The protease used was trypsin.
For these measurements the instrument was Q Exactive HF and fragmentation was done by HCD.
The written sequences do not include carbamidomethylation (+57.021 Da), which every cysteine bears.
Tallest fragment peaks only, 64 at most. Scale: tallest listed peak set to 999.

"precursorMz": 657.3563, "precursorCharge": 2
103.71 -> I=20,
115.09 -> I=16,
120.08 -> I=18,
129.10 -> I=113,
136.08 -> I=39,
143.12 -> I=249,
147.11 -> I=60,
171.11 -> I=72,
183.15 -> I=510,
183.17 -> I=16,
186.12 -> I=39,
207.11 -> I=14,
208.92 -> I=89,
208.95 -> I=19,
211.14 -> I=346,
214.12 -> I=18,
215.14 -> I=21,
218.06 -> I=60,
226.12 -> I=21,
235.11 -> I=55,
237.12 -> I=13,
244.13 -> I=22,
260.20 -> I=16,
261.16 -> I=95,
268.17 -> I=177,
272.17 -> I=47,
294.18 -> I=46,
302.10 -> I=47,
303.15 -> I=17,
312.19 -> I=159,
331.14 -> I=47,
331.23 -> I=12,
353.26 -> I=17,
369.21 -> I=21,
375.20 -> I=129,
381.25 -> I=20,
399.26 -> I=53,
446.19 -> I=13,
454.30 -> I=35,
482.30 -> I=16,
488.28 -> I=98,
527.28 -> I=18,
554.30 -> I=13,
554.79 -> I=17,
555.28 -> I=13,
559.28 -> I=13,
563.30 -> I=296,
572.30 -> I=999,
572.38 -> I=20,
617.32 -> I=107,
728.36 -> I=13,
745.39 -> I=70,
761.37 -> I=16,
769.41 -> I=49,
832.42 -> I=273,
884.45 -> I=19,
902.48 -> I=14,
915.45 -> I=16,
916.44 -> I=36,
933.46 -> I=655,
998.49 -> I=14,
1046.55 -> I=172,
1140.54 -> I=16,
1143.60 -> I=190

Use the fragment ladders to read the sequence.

For precursor m/z 657.3563 and charge 2+: neutral mass 1312.698 Da.

Stepping through the y ions from the C-terminus, beginning from water plus a proton (19.018):
y1 147.11: +128.09 = K
y2 261.16: +114.05 = N
y3 375.20: +114.04 = N
y4 488.28: +113.08 = L/I
y5 617.32: +129.04 = E
y6 745.39: +128.07 = Q
y7 832.42: +87.03 = S
y8 933.46: +101.04 = T
y9 1046.55: +113.09 = L/I
y10 1143.60: +97.05 = P
From the last y ion up to MH+: 170.11 = tentatively A + V, or G + L/I, order unknown

Beginning at a proton (1.007), read the b ions from the N-terminus:
b2 171.11: +170.10 = tentatively A + V, or G + L/I, order unknown
b3 268.17: +97.06 = P
b4 381.25: +113.08 = L/I
b5 482.30: +101.05 = T

These singly charged ions give only part of the sequence: [gap 170.10]PLTSQELNNK. I and L are not distinguished.

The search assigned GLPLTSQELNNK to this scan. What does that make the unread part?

Gap 170.10 -> GL (170.106)
The whole peptide comes to 1312.699 Da, against 1312.698 measured.

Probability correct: 99%
Peak annotations: y1 at 147.11 | y2 at 261.16 | y3 at 375.20 | y4 at 488.28 | y5 at 617.32 | y6 at 745.39 | y7 at 832.42 | y8 at 933.46 | y9 at 1046.55 | y10 at 1143.60 | y10(2+) at 572.30 | b2 at 171.11 | b3 at 268.17 | b4 at 381.25 | b5 at 482.30 | y1-H2O at 129.10 | y2-NH3 at 244.13 | y6-NH3 at 728.36 | y8-H2O at 915.45 | y8-NH3 at 916.44 | y10-H2O(2+) at 563.30 | a2 at 143.12 | a4 at 353.26 | a5 at 454.30 | int LP-CO at 183.15 | int LP at 211.14 | int LT at 215.14 | int PLT-H2O at 294.18 | int PLT at 312.19 | int PLTSQ at 527.28